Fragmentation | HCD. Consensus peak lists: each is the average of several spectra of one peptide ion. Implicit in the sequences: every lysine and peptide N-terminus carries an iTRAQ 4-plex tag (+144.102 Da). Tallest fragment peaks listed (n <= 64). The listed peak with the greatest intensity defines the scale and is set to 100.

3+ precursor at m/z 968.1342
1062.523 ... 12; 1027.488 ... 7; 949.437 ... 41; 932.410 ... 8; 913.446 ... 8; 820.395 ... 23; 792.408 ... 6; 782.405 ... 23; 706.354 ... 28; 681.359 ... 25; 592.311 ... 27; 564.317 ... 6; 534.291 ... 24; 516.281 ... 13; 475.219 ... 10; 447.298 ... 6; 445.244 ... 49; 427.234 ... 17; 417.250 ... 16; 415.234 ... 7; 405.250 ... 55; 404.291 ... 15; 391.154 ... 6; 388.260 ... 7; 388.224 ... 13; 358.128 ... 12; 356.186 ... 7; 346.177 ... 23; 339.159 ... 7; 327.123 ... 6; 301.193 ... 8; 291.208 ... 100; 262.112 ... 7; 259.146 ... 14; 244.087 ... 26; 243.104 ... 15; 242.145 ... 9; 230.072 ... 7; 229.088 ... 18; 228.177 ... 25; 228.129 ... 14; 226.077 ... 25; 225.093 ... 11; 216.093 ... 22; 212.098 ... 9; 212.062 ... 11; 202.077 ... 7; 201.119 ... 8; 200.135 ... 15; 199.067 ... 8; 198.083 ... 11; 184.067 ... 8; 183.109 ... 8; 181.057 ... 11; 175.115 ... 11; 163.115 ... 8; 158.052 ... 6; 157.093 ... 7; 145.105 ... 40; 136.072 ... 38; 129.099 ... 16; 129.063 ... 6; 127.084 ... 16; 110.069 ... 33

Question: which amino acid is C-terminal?
K, that is, lysine.

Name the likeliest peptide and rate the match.
NSVFNNELQNISQNENMTFENK
Match probability: 0.99
Other contenders: -

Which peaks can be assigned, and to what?
whole tag: 145.105
internal-IS-H2O: 183.109
internal-SQ-H2O: 198.083
internal-NI-CO: 200.135
internal-IS: 201.119
internal-SQ: 216.093
internal-NE-H2O: 226.077
internal-NI: 228.129
internal-NN: 229.088
internal-LQ: 242.145
internal-QN: 243.104
internal-NE: 244.087
b1: 259.146
internal-FN: 262.112
y1: 291.208
b2: 346.177
internal-LQN: 356.186
internal-NNE: 358.128
y2-NH3: 388.224
internal-FEN: 391.154
y2: 405.250
a3: 417.250
b3-H2O: 427.234
b3: 445.244
internal-VFNN: 475.219
y3-H2O: 516.281
y3: 534.291
a4: 564.317
b4: 592.311
y4: 681.359
b5: 706.354
y5: 782.405
a6: 792.408
b6: 820.395
y6: 913.446
b7-NH3: 932.410
b7: 949.437
y7: 1027.488
b8: 1062.523

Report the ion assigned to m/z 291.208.
What appears at m/z 291.208 is y1, namely the last residue (K), charge 1+.